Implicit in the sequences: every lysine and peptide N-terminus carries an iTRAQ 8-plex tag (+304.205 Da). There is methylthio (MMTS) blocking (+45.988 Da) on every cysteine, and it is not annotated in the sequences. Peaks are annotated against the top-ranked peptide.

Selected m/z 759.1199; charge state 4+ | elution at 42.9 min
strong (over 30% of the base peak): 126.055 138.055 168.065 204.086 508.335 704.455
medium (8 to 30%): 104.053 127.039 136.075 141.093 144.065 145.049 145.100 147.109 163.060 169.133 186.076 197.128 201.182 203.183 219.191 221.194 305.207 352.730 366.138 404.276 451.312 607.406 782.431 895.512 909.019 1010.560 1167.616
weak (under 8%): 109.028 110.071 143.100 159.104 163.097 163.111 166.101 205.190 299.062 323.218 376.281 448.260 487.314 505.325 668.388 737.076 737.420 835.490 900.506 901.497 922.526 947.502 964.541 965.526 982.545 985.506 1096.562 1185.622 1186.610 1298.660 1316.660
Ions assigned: 104.053 -> immonium M, 136.075 -> immonium Y, 138.055 -> HexNAc fragment, 144.065 -> HexNAc fragment, 168.065 -> HexNAc-2H2O, 169.133 -> internal PV-CO, 186.076 -> HexNAc-H2O, 197.128 -> internal PV, 204.086 -> HexNAc, 352.730 -> y(4)++, 366.138 -> HexHexNAc, 376.281 -> a(1), 404.276 -> b(1), 451.312 -> y(1), 487.314 -> b(2)-H2O, 505.325 -> b(2), 508.335 -> y(2), 607.406 -> y(3), 668.388 -> b(3), 704.455 -> y(4), 782.431 -> b(4), 835.490 -> y(5), 895.512 -> b(5), 909.019 -> Y0++, 922.526 -> y(6), 964.541 -> b(6)-H2O, 965.526 -> b(6)-NH3, 982.545 -> b(6), 1010.560 -> Y1++, 1096.562 -> b(7)-NH3
Leading candidate: VTYN[+1216.4229]LSMPVGK
ID confidence: strong, 90%
Other possibilities: -
PTMs: an N-glycan of composition HexNAc2Hex5 on N4
Monoisotopic mass: 3032.4607 Da
Backbone bonds with an ion: 10 of 10
Neutral mass: 3032.450 Da

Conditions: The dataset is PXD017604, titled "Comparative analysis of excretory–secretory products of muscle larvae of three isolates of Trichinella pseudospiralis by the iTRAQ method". Sample source (organism): Trichinella pseudospiralis. Conditions of this sample: material: excretory-secretory products of muscle larvae; time: muscle larva stage; isolates mixed: USA, Australia, Russia (2 channels each). Protease used: trypsin. What were the spectra measured on? Q Exactive.